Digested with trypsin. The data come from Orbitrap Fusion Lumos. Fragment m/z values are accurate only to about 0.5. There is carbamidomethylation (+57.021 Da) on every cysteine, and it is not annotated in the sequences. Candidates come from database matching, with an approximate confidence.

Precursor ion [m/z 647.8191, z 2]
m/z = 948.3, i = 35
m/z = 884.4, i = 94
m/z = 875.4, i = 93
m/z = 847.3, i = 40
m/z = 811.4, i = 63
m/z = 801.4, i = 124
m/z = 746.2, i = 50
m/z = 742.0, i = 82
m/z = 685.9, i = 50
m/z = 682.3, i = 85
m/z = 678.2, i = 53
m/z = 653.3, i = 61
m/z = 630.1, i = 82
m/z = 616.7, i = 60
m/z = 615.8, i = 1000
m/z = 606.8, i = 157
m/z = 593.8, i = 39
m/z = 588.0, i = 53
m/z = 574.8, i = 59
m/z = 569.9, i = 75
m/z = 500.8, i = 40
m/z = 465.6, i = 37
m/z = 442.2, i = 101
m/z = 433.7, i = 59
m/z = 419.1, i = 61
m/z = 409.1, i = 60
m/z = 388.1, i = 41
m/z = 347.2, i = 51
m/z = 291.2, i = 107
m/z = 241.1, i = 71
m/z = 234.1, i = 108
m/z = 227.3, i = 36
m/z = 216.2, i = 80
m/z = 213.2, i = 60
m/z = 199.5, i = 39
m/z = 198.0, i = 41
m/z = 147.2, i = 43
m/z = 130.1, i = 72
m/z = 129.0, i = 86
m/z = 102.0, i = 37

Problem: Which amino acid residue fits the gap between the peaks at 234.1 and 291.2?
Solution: That is a gap of 57.1, so it matches glycine (G) (residue mass 57.0).

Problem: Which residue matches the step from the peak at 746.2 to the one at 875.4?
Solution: The gap comes to 129.2. The residue that fits is glutamate (E), residue mass 129.0.

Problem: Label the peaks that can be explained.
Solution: 147.2 [y1 +K]; 234.1 [y2 +S]; 291.2 [y3 +G]; 678.2 [y6 +EEE]; 569.9 [y10++]; 746.2 [b6]; 875.4 [b7 +E]; 216.2 [y2-H2O]; 847.3 [a7]; 129.0 [a1 or y1-H2O]

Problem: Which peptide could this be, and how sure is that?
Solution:
#1 RM(ox)SLIEEEGSK [0.98]

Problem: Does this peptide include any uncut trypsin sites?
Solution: The sequence shows 1: after R1.